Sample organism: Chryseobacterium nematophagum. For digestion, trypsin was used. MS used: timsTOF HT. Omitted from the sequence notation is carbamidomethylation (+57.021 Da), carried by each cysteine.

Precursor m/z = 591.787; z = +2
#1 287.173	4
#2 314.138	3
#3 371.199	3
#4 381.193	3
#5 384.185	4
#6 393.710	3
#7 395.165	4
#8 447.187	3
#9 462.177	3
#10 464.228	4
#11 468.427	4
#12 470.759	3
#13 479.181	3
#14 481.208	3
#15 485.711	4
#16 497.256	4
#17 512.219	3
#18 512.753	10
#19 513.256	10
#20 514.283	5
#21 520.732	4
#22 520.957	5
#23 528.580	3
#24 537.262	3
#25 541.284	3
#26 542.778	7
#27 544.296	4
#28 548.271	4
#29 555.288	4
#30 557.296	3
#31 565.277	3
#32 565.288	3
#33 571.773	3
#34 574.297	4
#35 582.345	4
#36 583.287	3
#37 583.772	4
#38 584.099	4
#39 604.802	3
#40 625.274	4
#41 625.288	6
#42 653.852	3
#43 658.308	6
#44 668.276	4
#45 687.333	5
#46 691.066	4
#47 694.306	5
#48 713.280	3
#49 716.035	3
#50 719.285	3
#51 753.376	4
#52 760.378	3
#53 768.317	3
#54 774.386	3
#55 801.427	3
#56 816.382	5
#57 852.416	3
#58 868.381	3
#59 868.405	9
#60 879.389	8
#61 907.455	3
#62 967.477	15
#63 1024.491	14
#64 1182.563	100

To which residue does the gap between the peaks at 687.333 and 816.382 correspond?
Measured gap 129.049 versus residue mass 129.043: a match to glutamate (E).

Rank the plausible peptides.
SAGVDKEEGYK (0.99)

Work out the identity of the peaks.
* 512.753 = y9(2+)
* 513.256 = y9(2+) 13C
* 548.271 = y10(2+)
* 625.288 = y5
* 687.333 = b7
* 753.376 = y6
* 816.382 = b8
* 868.405 = y7
* 967.477 = y8
* 1024.491 = y9
* 1182.563 = precursor